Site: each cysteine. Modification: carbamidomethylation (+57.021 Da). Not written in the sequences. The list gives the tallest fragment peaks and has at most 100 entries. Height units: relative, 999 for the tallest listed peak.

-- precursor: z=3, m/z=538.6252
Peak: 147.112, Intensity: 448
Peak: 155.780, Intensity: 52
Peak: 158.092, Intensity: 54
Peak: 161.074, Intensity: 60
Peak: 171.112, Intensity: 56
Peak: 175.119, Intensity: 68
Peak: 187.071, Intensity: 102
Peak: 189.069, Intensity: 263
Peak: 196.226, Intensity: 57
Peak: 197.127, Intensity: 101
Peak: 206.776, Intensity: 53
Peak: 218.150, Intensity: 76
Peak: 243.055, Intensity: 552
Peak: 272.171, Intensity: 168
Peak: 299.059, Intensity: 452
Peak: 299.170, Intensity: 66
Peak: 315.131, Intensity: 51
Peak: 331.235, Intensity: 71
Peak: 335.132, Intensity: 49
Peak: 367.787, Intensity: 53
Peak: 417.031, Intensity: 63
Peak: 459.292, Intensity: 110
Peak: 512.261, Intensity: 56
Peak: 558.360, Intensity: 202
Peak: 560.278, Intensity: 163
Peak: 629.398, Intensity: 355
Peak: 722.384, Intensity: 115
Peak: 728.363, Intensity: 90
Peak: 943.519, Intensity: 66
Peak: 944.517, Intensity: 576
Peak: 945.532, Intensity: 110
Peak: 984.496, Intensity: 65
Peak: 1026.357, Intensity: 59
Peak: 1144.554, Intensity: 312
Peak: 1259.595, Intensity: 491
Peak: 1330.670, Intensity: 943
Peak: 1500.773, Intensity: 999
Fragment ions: {"147.112": "y1", "171.112": "b2", "299.170": "internal LAN", "722.384": "y13 2+", "944.517": "y8", "1330.670": "y12", "1500.773": "y14"}
Matches: {"LGLANNSIRQAEAEK": 0.90}
PTMs: none | Explained intensity: 42% | Bonds covered: 5 of 14 | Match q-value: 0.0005 | Source protein: AMPK1_CBM domain-containing protein (CELE_F46H5.7, H2L049) | Protein positions: 308-322 | Measured neutral mass: 1612.854 Da

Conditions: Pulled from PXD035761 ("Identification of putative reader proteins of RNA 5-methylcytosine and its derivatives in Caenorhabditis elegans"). Sample from Caenorhabditis elegans. Sample details: material: whole worm lysate, RNA bait pulldown; time: gravid adult; medium: NGM plates with E. coli HB101. Enzyme: trypsin. The measurements were made on Q Exactive. The peak lists were processed by MaxQuant, which moves fragments of known charge to their 1+ m/z.